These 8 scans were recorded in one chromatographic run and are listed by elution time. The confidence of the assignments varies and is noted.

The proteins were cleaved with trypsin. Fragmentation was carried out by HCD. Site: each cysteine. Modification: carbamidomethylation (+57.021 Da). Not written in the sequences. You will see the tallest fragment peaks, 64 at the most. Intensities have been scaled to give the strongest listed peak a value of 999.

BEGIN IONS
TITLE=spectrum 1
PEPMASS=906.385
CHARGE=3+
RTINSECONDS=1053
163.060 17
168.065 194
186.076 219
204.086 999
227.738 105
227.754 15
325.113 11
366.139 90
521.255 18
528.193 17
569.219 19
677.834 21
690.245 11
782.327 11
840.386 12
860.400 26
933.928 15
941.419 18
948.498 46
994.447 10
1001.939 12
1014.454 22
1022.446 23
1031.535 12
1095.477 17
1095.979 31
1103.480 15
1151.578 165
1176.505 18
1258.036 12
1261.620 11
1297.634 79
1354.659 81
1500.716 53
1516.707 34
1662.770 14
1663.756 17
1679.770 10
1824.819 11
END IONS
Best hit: no peptide assigned

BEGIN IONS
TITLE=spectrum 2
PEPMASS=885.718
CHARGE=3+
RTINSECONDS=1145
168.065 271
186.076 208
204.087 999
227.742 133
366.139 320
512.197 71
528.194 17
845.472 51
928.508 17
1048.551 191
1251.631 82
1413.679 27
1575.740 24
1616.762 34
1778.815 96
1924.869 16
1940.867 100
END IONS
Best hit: unknown

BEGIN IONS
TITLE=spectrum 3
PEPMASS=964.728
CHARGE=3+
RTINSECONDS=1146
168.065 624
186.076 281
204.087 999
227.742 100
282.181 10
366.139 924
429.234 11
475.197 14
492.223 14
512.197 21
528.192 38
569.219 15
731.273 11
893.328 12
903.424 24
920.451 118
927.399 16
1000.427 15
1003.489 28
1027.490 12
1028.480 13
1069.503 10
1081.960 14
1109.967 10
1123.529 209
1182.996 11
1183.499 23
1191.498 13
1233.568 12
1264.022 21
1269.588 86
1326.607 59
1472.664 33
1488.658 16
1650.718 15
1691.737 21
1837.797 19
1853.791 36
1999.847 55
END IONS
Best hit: unassigned

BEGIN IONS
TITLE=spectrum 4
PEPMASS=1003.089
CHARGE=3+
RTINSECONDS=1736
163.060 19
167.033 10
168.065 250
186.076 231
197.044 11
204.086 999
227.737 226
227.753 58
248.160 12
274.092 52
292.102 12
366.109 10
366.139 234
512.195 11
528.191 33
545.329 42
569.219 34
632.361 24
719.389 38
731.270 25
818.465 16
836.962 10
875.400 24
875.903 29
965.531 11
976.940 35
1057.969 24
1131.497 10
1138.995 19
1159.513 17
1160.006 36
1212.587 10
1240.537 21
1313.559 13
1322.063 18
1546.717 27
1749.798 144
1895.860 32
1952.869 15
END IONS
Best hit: GNYSCFVSSPSITK plus an N-glycan near 1461 Da; its composition is open
Probability correct: 0.90
Interpreted peaks:
204.086 → oxonium HexNAc
168.065 → oxonium HexNAc-2H2O
366.139 → oxonium HexHexNAc
186.076 → oxonium HexNAc-H2O
1749.798 → Y1
545.329 → y5
719.389 → y7
976.940 → Y2 2+
528.191 → oxonium Hex2HexNAc
875.903 → Y1 2+ isotope
1546.717 → Y0
875.400 → Y1 2+
632.361 → y6
1057.969 → Y3 2+
1138.995 → Y4 2+
818.465 → y8
1952.869 → Y2
248.160 → y2
965.531 → y9
1212.587 → y11

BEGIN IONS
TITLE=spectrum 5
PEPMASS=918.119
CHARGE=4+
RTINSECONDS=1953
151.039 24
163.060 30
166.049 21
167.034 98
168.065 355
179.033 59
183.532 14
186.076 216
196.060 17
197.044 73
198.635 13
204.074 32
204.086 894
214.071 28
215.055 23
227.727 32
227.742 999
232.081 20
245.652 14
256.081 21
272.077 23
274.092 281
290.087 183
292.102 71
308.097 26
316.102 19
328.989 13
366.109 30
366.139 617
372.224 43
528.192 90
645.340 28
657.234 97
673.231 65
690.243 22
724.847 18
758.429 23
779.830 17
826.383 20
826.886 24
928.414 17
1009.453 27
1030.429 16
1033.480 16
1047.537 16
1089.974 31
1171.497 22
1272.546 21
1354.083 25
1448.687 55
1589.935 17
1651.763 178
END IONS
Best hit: N(+2220.77)STLCDLCIGPAK
Probability correct: 0.90
Formula: C143H237N23O83S2
Interpreted peaks:
204.086 → oxonium HexNAc
366.139 → oxonium HexHexNAc
168.065 → oxonium HexNAc-2H2O
274.092 → oxonium NeuAc-H2O
186.076 → oxonium HexNAc-H2O
290.087 → oxonium NeuGc-H2O
1651.763 → Y1
657.234 → oxonium HexHexNAcNeuAc
528.192 → oxonium Hex2HexNAc
292.102 → oxonium NeuAc
1448.687 → Y0
372.224 → y4
1089.974 → Y4 2+
645.340 → y6
308.097 → oxonium NeuGc
826.886 → Y1 2+ isotope
758.429 → y7
826.383 → Y1 2+
724.847 → Y0 2+
1033.480 → y9

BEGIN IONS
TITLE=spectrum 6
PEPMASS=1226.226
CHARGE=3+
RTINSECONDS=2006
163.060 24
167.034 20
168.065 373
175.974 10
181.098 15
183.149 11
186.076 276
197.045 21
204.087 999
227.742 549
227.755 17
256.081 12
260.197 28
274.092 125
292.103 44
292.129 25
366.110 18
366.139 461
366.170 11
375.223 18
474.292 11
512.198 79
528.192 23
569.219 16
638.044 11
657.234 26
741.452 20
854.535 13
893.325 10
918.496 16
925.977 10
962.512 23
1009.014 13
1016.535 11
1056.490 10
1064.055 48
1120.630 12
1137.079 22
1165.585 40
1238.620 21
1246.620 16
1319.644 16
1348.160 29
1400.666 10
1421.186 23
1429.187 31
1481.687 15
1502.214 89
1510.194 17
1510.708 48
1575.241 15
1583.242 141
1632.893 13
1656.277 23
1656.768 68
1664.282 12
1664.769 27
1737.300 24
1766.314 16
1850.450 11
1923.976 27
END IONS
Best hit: YQPINSTHELGPLVDLK with an N-glycan of about 1753 Da, composition not settled
Probability correct: 0.90
Interpreted peaks:
204.087 → oxonium HexNAc
366.139 → oxonium HexHexNAc
168.065 → oxonium HexNAc-2H2O
186.076 → oxonium HexNAc-H2O
512.198 → oxonium HexHexNAcFuc
1064.055 → Y1 2+
260.197 → y2
292.129 → b2
962.512 → Y0 2+
528.192 → oxonium Hex2HexNAc
1137.079 → Y1+Fuc 2+
1238.620 → Y2+Fuc 2+
741.452 → y7
375.223 → y3
1319.644 → b12-H2O
1246.620 → Y3 2+
1632.893 → y15
854.535 → y8
1120.630 → y10
474.292 → y4

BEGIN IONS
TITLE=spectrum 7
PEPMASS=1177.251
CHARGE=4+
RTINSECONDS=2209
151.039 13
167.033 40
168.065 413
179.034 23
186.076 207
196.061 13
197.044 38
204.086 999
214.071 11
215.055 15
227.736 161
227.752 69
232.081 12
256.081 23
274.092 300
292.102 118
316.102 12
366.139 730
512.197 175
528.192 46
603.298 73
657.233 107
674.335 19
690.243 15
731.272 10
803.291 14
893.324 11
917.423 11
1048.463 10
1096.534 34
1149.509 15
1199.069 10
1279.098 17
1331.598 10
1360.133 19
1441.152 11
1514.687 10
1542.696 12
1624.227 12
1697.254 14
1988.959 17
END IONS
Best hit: AVISLLN(+2715.96)ETMNEAPEETK as its M+1 isotope
Probability correct: 0.90
Formula: C188H310N28O107S
Interpreted peaks:
204.086 → oxonium HexNAc
366.139 → oxonium HexHexNAc
168.065 → oxonium HexNAc-2H2O
274.092 → oxonium NeuAc-H2O
186.076 → oxonium HexNAc-H2O
512.197 → oxonium HexHexNAcFuc
292.102 → oxonium NeuAc
657.233 → oxonium HexHexNAcNeuAc
603.298 → y5
528.192 → oxonium Hex2HexNAc
1096.534 → Y1 2+
674.335 → y6
1360.133 → Y4 2+
1279.098 → Y3 2+
1149.509 → y10
1441.152 → Y5 2+
917.423 → y8
1048.463 → y9

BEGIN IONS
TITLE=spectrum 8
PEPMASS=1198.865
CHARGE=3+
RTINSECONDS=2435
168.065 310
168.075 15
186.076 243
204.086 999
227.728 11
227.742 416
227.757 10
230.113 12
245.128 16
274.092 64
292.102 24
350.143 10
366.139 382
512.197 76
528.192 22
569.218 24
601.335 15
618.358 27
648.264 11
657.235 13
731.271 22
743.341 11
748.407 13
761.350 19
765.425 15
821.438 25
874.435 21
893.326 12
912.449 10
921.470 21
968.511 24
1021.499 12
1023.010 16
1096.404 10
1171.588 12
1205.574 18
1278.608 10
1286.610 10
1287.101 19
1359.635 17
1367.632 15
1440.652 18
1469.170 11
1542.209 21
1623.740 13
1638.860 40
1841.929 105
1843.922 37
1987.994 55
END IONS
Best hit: MTQESALIFPFLNK with an N-glycan of about 1956 Da, composition not settled
Probability correct: 0.90
Interpreted peaks:
204.086 → oxonium HexNAc
366.139 → oxonium HexHexNAc
168.065 → oxonium HexNAc-2H2O
186.076 → oxonium HexNAc-H2O
1841.929 → Y1
512.197 → oxonium HexHexNAcFuc
1987.994 → Y1+Fuc
1638.860 → Y0
618.358 → y5
528.192 → oxonium Hex2HexNAc
874.435 → b8
921.470 → Y1 2+
761.350 → b7
1023.010 → Y2 2+
245.128 → int FP
765.425 → y6
601.335 → y5-NH3
748.407 → y6-NH3
230.113 → int TQ
1021.499 → b9
743.341 → b7-H2O
648.264 → b6